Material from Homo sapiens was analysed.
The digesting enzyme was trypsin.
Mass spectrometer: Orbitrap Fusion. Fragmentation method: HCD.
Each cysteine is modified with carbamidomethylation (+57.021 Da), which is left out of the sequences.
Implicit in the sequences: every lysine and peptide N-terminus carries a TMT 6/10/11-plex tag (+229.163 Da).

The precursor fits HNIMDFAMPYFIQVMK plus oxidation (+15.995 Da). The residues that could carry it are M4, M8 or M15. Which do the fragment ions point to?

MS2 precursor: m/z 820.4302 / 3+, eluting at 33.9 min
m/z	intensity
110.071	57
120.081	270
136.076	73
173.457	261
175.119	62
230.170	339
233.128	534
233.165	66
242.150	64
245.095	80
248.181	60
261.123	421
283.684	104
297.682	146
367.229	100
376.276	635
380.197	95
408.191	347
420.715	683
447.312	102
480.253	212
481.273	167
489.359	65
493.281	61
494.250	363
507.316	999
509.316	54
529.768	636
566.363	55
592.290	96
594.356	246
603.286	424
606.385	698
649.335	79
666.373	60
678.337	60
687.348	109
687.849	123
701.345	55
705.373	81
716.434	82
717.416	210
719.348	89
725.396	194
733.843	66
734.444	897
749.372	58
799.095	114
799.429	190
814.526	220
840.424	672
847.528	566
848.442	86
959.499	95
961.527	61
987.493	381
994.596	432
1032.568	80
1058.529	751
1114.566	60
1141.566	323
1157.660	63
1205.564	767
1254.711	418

The observation of b5 2+ at 420.715, b5 at 840.424 and b7 at 1058.529 is consistent with M8 and inconsistent with M4. The evidence from y2 at 507.316, y4 at 734.444 and b8 at 1205.564 fits M8 and not M15. It sits on M8: HNIMDFAM(ox)PYFIQVMK.

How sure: confident
Fragment matches: imm. H 110.071, imm. F 120.081, imm. Y 136.076, intact tag 230.170, internal PY-CO 233.128, internal IQ 242.150, internal M(ox)P 245.095, internal PY 261.123, b3 2+ 297.682, b1 367.229, y1 376.276, internal PYF 408.191, b5 2+ 420.715, b2 481.273, b6 2+ 494.250, y2 507.316, b7 2+ 529.768, a3 566.363, b3 594.356, b8 2+ 603.286, y3 606.385, internal PYFIQ 649.335, y4-H2O 716.434, y4-NH3 717.416, b4 725.396, y4 734.444, prec-CH4SO 3+ 799.095, prec-CH4SO 3+ isotope 799.429, b5 840.424, y5 847.528, a6 959.499, b6 987.493, y6 994.596, b7 1058.529, b8-CH4SO 1141.566, y7 1157.660, b8 1205.564, y8 1254.711